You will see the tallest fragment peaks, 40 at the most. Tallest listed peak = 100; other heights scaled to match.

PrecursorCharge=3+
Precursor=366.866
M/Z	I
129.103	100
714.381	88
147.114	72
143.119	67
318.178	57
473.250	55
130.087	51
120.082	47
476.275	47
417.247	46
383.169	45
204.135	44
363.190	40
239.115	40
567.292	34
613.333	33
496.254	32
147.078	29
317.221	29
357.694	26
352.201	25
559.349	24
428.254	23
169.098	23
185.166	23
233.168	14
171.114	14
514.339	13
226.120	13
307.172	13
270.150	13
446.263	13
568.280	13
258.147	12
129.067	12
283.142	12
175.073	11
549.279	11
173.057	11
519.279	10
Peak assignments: 129.103 [y1-H2O], 130.087 [y1-NH3], 147.114 [y1], 258.147 [y2-H2O], 307.172 [y5^2], 352.201 [int. ITH], 357.694 [y6^2], 363.190 [y3], 476.275 [y4], 613.333 [y5], 714.381 [y6]
Peptide: VDGITHLSEK 99%
Calculated mass: 1097.5717 Da
Intensity explained: 39%
Bond coverage: 5 of 9
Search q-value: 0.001
Observed mass: 1097.576 Da
Order not shown by the fragments: V1-I4, S8-E9

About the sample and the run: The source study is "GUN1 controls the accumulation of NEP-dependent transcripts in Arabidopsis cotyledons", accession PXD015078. organism=Arabidopsis thaliana. Conditions of this sample: strain: Col-0; genotype: wild type; material: seedlings (cotyledons); treatment: lincomycin; time: 6 days after sowing; extract: soluble protein fraction. Proteins were proteolysed with trypsin. The mass spectrometer used for acquisition was Q Exactive.